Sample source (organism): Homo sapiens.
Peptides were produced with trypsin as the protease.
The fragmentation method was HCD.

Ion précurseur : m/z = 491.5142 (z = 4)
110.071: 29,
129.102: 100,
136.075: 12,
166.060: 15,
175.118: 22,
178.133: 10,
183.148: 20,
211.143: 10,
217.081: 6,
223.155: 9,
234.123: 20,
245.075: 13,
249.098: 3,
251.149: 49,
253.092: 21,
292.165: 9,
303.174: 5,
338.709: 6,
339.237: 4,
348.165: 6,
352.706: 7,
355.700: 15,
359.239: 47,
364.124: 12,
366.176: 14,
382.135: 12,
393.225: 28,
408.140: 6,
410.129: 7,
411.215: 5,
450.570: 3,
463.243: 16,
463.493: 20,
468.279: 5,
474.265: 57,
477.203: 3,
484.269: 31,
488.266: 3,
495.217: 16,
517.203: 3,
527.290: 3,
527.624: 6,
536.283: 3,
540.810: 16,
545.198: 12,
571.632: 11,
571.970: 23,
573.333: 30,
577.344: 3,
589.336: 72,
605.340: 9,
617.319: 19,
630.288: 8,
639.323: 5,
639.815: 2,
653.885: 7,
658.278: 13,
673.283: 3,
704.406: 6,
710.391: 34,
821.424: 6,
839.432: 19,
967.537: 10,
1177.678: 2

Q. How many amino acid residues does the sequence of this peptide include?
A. The peptide has 16 residues.

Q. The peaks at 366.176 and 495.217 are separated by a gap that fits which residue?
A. Observed difference: 129.041. Matching residue: glutamate (E). Residue mass: 129.043.

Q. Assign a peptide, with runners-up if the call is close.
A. LHDEYKPLKEHVDALR
Confidence in the match: 99%
Alternatives: none close

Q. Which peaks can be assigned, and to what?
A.
- Imm-H, 110.071
- Imm-Y, 136.075
- y1, 175.118
- int(PL-CO), 183.148
- int(PL), 211.143
- int(DE-CO), 217.081
- a2, 223.155
- int(DE), 245.075
- b2, 251.149
- int(HD), 253.092
- int(YK), 292.165
- int(KPL), 339.237
- b3-H2O, 348.165
- y6 2+, 355.700
- y3, 359.239
- int(HDE-H2O), 364.124
- b3, 366.176
- int(HDE), 382.135
- y10 3+, 393.225
- int(DEY), 408.140
- y7-H2O 2+, 411.215
- y15 4+, 463.243
- y15 4+ 13C, 463.493
- int(PLKE), 468.279
- y4, 474.265
- b4-H2O, 477.203
- y8 2+, 484.269
- b4, 495.217
- y9 2+, 540.810
- int(HDEY), 545.198
- y14 3+, 571.632
- y5, 573.333
- y10 2+, 589.336
- int(PLKEH), 605.340
- y15 3+, 617.319
- a5, 630.288
- b5, 658.278
- int(PLKEHV), 704.406
- y6, 710.391
- y7-H2O, 821.424
- y7, 839.432
- y8, 967.537